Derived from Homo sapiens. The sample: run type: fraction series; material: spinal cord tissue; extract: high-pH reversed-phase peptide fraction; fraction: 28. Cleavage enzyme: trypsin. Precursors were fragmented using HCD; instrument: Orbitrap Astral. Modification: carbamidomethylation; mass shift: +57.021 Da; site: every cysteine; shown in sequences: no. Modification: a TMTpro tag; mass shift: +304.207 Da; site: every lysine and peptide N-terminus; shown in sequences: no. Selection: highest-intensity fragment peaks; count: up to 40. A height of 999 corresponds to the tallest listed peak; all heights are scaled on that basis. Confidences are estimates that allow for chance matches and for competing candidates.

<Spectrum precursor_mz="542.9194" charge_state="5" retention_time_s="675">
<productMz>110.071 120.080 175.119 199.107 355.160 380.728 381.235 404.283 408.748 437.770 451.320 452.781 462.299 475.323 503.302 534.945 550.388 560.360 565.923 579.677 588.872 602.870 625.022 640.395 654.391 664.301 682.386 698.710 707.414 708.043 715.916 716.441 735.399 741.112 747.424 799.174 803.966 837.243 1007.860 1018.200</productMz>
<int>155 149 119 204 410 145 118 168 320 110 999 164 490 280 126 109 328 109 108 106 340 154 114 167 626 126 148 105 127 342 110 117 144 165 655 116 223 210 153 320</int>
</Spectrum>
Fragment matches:
- y1 +K, 451.32
- y2 +V, 550.39
- y5^2+ +PEQ, 452.78
- y6^2+ +T, 503.30
- b2^2+ +WK, 462.30
- b4^2+ +PV, 560.36
- b5^2+ +G, 588.87
- b6^2+ +M, 654.39
- b8^2+ +AD, 747.42
- b9^2+ +L, 803.97
- int. TP, 199.11
- int. PEQ, 355.16
ID: WKPVGMADLVTPEQVK - firm
PTMs: only the fixed ones
Chemical formula: C106[13C]21H207N23[15N]6O32S
Monoisotopic mass: 2709.5709 Da
Mass error: -3.8 ppm
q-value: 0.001
Protein: Auxilin (DNAJC6, O75061)
Taxon: Homo sapiens
Precursor neutral mass: 2709.561 Da